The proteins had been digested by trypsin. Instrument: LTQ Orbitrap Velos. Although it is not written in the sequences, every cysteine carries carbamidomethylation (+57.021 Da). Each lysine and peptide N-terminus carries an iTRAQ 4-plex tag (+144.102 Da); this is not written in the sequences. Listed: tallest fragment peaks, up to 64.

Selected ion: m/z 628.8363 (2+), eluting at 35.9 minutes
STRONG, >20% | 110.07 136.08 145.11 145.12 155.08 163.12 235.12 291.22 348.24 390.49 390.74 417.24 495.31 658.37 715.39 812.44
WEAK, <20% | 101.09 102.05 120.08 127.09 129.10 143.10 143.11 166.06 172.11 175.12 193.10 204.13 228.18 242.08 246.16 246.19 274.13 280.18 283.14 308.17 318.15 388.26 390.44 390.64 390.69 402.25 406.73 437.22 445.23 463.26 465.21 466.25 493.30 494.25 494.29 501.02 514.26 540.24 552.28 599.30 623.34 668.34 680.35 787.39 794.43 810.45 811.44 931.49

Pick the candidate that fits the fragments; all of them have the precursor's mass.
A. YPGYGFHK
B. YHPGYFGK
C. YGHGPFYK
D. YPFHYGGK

B, which is YHPGYFGK. Match counts for b and y ions: 2 for A, 10 for B, 2 for C and 3 for D.

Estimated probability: 99%
Assignments: 110.07 immonium H, 120.08 immonium F, 127.09 int(PG-CO), 136.08 immonium Y, 155.08 int(PG), 235.12 int(HP), 280.18 a1, 291.22 y1, 308.17 b1, 318.15 int(PGY), 348.24 y2, 406.73 y6 2+, 417.24 a2, 445.23 b2, 465.21 int(PGYF), 495.31 y3, 599.30 b4, 658.37 y4, 715.39 y5, 812.44 y6